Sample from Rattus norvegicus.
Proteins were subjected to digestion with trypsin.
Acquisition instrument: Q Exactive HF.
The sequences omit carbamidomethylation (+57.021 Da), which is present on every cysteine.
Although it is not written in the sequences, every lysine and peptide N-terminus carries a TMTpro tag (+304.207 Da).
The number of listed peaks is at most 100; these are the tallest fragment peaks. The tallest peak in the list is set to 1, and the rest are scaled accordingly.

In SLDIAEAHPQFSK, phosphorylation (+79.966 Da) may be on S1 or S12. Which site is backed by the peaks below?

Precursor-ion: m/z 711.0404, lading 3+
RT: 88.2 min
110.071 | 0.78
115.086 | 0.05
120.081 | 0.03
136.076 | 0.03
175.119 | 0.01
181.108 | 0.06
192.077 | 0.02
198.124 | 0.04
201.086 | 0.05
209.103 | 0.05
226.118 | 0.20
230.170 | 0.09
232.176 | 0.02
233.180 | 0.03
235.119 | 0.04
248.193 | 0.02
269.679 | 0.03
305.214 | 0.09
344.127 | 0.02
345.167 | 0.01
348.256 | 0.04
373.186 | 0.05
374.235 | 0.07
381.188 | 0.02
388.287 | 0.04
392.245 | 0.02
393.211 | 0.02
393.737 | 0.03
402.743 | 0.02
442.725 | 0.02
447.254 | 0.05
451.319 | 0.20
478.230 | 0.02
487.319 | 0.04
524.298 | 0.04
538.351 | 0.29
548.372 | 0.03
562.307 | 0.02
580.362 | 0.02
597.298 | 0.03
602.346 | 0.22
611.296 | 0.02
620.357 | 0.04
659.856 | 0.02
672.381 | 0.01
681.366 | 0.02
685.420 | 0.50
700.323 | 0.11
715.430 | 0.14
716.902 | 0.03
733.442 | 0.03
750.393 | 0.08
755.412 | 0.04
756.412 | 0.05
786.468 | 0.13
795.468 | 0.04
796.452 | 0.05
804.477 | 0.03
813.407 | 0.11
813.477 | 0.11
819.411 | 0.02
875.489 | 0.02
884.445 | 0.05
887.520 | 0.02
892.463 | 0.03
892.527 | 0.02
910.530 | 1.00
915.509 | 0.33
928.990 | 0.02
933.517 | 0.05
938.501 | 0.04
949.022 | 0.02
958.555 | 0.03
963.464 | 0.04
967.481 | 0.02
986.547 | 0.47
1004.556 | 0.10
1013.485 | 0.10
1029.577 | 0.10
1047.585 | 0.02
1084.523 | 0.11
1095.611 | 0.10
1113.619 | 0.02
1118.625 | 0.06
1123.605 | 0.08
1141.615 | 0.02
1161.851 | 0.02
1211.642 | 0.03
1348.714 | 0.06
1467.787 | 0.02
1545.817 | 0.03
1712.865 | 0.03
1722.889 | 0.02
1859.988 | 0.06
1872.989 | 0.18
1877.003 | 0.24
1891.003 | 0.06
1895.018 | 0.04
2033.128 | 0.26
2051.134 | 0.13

For y2 at 538.351, y3 at 685.420 and y5 at 910.530, S1 gives a match and placement on S12 gives none. The modification is located at S1, i.e. S(ph)LDIAEAHPQFSK.

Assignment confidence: 99%
Labelled peaks: y1 (451.32) | y2 (538.35) | y2 2+ (269.68) | y3 (685.42) | y4 (813.48) | y5 (910.53) | y6 (1047.59) | y6 2+ (524.30) | y7 (1118.63) | y9 2+ (659.86) | b3 (700.32) | b4 (813.41) | b5 (884.45) | b6 (1013.49) | b7 (1084.52) | b8 2+ (611.30) | y4-H2O (795.47) | y4-NH3 (796.45) | y5-H2O (892.53) | y5-NH3 2+ (447.25) | y6-H2O (1029.58) | b2-H3PO4 (487.32) | b3-H3PO4 (602.35) | b4-H3PO4 (715.43) | b5-H3PO4 (786.47) | b6-H3PO4 (915.51) | b7-H3PO4 (986.55) | b8-H3PO4 (1123.61) | b8-H3PO4 2+ (562.31) | b10-H3PO4 (1348.71) | int(AH-CO) (181.11) | int(PQ-CO) (198.12) | int(AE) (201.09) | int(AH) (209.10) | int(PQ) (226.12) | int(HP) (235.12) | int(PQF) (373.19) | H immonium (110.07) | F immonium (120.08) | tag ion (305.21)